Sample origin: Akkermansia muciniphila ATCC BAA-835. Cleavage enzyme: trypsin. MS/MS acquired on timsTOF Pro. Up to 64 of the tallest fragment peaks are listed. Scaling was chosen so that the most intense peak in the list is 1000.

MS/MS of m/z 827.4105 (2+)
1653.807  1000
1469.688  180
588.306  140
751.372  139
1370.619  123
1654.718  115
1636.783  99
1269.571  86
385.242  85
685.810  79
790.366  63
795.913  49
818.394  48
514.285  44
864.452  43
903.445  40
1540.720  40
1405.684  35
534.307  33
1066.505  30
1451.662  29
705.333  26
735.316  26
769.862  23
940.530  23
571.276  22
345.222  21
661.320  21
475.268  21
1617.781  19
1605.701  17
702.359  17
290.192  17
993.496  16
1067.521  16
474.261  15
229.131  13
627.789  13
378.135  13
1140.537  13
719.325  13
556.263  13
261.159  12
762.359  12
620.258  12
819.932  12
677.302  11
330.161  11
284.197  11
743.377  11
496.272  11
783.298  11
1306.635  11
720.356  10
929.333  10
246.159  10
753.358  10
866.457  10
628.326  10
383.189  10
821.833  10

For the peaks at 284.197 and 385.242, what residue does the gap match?
The spacing of 101.045 matches threonine (T), whose residue mass is 101.048.

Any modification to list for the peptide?
Yes, the peptide bears oxidation on M6.

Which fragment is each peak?
246.159 [y_2] | 345.222 [y_3] | 474.261 [y_4] | 588.306 [y_5] | 751.372 [y_6] | 864.452 [y_7] | 993.496 [y_8] | 1140.537 [y_9] | 1269.571 [y_10] | 1370.619 [y_11] | 685.810 [y_11++] | 1469.688 [y_12] | 1540.720 [y_13] | 284.197 [b_3] | 385.242 [b_4] | 514.285 [b_5] | 661.320 [b_6] | 790.366 [b_7] | 903.445 [b_8] | 1066.505 [b_9] | 229.131 [y_2-NH3] | 571.276 [y_5-NH3] | 677.302 [y_11-NH3++] | 1405.684 [y_12-CH4SO] | 1451.662 [y_12-H2O] | 762.359 [y_13-NH3++] | 496.272 [b_5-H2O] | 818.394 [prec-H2O++] | 1653.807 [prec]

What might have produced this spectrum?
IAVTEM(ox)ELYNEVAR (confidence 0.99)

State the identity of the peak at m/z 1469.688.
At m/z 1469.688: y_12, corresponding to the last 12 residues (VTEMELYNEVAR), charge 1+.